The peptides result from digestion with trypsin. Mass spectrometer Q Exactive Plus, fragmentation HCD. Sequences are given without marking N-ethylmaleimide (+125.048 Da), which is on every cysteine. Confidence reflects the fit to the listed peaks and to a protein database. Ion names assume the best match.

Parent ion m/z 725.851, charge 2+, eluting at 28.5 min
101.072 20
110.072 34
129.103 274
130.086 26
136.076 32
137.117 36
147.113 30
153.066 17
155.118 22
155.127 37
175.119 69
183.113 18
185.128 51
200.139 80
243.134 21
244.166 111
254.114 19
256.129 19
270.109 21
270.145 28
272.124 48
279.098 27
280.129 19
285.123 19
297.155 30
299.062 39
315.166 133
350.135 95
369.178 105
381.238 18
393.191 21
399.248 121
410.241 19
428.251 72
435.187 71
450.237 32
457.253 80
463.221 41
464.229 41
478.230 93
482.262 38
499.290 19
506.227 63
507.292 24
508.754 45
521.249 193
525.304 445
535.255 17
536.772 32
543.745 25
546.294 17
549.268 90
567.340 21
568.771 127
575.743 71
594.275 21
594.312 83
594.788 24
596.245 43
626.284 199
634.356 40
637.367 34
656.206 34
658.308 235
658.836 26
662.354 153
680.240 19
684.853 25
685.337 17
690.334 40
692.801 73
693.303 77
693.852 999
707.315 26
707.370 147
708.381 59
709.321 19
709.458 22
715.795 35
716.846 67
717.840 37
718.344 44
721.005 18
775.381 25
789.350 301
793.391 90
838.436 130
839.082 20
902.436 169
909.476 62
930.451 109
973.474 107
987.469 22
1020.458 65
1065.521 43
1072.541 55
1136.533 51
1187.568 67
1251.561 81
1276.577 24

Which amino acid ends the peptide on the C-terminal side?
R, that is, arginine.

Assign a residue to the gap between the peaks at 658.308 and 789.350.
The gap amounts to 131.042; the matching residue is methionine (M) at residue mass 131.040.

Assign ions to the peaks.
175.12 y1 | 393.19 y3 | 464.23 y4 | 521.25 y5 | 658.31 y6 | 789.35 y7 | 902.44 y8 | 973.47 y9 | 1136.53 y10 | 568.77 y10++ | 1251.56 y11 | 626.28 y11++ | 690.33 y12++ | 200.14 b2 | 315.17 b3 | 478.23 b4 | 549.27 b5 | 662.35 b6 | 793.39 b7 | 930.45 b8 | 987.47 b9 | 1276.58 b12 | 457.25 y5-CH4SO | 594.31 y6-CH4SO | 838.44 y8-CH4SO | 909.48 y9-CH4SO | 1072.54 y10-CH4SO | 536.77 y10-CH4SO++ | 1187.57 y11-CH4SO | 183.11 b2-NH3 | 297.16 b3-H2O | 775.38 b7-H2O | 450.24 a4 | 634.36 a6 | 693.85 parent-CH4SO++ | 716.85 parent-H2O++ | 350.14 int. DYA | 463.22 int. DYAI | 110.07 imm H | 136.08 imm Y

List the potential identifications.
1. AKDYAIMHGAAM(ox)R - 99%